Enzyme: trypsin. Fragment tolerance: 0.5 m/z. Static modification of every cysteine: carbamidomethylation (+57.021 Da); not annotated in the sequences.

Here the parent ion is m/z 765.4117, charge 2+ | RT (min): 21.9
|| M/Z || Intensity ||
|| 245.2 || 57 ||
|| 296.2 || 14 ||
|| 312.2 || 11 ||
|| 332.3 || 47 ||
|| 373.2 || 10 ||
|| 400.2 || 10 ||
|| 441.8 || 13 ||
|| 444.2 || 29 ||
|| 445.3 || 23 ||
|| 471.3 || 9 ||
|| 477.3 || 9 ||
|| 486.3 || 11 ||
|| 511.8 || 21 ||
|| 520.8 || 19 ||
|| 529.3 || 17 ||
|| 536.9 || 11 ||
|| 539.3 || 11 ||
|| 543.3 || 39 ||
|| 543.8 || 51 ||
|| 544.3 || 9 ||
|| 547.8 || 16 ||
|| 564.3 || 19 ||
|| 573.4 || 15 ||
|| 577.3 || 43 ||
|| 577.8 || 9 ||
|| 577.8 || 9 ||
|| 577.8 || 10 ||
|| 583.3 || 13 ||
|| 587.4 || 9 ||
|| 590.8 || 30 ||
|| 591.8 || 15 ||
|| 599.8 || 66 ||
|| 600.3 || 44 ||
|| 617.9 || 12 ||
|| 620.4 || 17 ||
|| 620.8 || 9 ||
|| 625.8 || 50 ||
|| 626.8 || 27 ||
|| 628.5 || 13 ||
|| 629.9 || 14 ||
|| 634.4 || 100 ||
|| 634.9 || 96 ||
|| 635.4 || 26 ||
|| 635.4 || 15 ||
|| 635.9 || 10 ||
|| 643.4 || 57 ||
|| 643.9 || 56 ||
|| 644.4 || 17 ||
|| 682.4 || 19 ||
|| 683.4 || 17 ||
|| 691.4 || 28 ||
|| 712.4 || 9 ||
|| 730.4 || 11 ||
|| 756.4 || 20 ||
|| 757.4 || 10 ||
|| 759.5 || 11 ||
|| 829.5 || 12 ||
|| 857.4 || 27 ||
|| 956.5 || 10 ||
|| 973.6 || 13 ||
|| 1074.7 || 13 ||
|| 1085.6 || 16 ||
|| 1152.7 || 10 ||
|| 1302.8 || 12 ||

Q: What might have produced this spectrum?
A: DINTIRENELSLL
Reliability: high, 98%

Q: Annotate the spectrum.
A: y2 245.2 | y3 332.3 | b4 444.2 | a5 529.3 | b5-H2O 539.3 | b9^2+ 543.3 | y9^2+ 543.8 | b10^2+ 599.8 | b11^2+ 643.4 | prec-H2O^2+ 756.4 | b8 956.5 | y8 973.6 | b9 1085.6

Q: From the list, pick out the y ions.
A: y2, y3, y8 and y9.

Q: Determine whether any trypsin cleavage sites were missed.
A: The number of missed sites is 1: after R6.